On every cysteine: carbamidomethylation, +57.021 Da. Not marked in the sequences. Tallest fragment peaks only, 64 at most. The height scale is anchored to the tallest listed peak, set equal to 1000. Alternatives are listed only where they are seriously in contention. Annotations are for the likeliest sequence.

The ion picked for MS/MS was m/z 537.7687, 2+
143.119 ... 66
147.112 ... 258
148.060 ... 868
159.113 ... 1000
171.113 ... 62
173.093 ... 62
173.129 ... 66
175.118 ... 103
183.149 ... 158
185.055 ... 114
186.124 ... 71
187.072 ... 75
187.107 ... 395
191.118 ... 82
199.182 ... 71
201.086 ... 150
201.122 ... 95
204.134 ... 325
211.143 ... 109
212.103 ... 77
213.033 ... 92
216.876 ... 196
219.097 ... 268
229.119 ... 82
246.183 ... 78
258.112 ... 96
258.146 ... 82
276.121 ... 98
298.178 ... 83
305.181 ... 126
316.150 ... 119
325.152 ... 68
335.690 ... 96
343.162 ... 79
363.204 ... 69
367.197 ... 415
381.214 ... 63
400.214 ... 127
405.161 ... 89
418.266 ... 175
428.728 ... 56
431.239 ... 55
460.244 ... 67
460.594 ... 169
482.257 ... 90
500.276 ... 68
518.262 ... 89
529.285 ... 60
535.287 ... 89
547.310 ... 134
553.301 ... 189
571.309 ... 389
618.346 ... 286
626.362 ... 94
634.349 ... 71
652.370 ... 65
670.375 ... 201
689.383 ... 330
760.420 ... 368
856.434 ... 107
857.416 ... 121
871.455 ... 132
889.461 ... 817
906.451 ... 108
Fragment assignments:
y1	148.060
y2	219.097
y3	276.121
y4	405.161
b2	211.143
b3	298.178
b5	500.276
b6	571.309
b7	670.375
b9	856.434
y2-H2O	201.086
y3-H2O	258.112
b4-H2O	381.214
b5-H2O	482.257
b6-H2O	553.301
b7-H2O	652.370
a2	183.149
First choice: PISTTAVEGAE (prob. 99%)
Modified residues: none
Chemical formula: C45H75N11O19
Mass error: -1.1 ppm
Intensity explained: 28%
Bonds covered: 8 of 10
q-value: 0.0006
Source protein: 26S proteasome non-ATPase regulatory subunit 5 (PSMD5, Q0P5A6)
Location: 493-503
Taxon: Bos taurus
Order taken from the database: P1-I2

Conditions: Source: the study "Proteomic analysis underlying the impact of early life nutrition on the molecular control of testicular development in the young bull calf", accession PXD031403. Source species: Bos taurus. Experimental condition: material: testes parenchyma. Protease: trypsin. Mass spectrometer: Q Exactive. Fragmentation method: HCD.